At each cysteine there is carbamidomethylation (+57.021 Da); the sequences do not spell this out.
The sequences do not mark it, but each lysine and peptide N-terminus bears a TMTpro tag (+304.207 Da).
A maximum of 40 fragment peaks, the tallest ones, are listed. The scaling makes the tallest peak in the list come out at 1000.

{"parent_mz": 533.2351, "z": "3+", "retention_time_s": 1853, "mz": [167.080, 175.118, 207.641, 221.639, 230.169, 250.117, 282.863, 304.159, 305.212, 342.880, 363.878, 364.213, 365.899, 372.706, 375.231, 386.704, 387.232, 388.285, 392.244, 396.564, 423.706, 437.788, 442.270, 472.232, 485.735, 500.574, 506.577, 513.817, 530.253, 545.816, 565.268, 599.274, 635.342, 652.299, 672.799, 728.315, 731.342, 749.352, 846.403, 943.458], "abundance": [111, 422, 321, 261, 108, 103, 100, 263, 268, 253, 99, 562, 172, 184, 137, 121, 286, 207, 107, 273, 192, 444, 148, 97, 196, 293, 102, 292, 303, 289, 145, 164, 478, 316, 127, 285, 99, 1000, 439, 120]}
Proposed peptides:
* SWGHES[Phospho]PEER 99%
Mods: phosphorylation on S6; Molecular formula: C59[13C]7H98N17[15N]2O25P; Theoretical neutral mass: 1596.6894 Da; Error: -3.7 ppm; Share of listed intensity explained: 29%; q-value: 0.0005; Precursor neutral mass: 1596.683 Da; Stretches of unproven order: W2-G3, E5-S6, P7-E8
Labelled peaks: b3 = 635.34 | y1 = 175.12 | y4 = 530.25 | precursor-98^3 = 500.57 | y6-98 = 728.32 | whole tag = 305.21 | y2 = 304.16 | b6-98^2 = 485.74 | y5-98 = 599.27 | b4^2 = 386.70 | b1 = 392.24

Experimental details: The study covers Homo sapiens and Bos taurus. The study develops a post-labelling treatment to reverse over-labelling of serine, threonine and tyrosine residues by NHS-ester isobaric (TMT) reagents, aiming to improve identification and quantitation. A BSA/casein digest was treated with methanol, ammonium hydroxide, hydroxylamine or methylamine, and TMTpro-labelled Expi293 human cell peptides were quenched with Tris, hydroxylamine or methylamine, then pooled and phospho-enriched to test compatibility with phosphopeptides. Conditions of this sample: strain: Expi293; material: cell line tryptic peptides; treatment: pooled quench conditions; extract: phosphopeptide enriched (Zr IMAC); pooled channels: Tris, hydroxylamine, methylamine quench. Proteins were digested with trypsin. Fragmentation by HCD; spectra measured on Orbitrap Ascend.